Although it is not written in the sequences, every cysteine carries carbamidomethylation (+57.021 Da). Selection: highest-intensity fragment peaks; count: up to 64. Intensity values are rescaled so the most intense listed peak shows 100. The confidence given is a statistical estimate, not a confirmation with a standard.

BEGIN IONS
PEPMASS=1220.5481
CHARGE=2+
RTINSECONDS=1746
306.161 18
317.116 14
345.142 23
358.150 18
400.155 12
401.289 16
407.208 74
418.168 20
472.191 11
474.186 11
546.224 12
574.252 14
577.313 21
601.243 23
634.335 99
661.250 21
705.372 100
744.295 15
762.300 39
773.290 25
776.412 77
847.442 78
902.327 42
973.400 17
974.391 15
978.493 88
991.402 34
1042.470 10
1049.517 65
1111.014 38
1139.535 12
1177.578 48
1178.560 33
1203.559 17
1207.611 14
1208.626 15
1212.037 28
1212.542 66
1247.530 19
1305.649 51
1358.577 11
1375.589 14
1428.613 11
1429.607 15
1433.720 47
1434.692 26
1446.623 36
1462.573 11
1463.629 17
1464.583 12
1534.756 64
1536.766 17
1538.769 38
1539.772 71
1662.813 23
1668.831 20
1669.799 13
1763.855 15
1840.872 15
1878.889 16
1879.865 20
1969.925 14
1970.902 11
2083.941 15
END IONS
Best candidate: YGHNEGDEPSFTQPAMYDIIR
Estimated confidence: 0.90
Theoretical neutral mass: 2439.0801 Da | Matched intensity: 20% | Protein: oxoglutarate dehydrogenase (succinyl-transferring) (sucA, Q1CZK3) | Protein's organism: Myxococcus xanthus
Fragment assignments:
* 358.15 = b_3
* 401.29 = y_3
* 472.19 = b_4
* 601.24 = b_5
* 773.29 = b_7
* 902.33 = b_8
* 978.49 = y_8
* 1207.61 = y_10
* 1212.04 = precursor-NH3 2+
* 1212.54 = precursor-NH3 2+ isotope
* 1462.57 = b_13
* 1538.77 = y_13

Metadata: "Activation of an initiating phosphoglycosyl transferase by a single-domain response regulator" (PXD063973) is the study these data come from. The biological source of the sample is Myxococcus xanthus DK 1622. Sample details: strain: DK1622 background; material: cells. Enzyme: trypsin. Mass spectrometer Orbitrap Exploris 480, fragmentation HCD.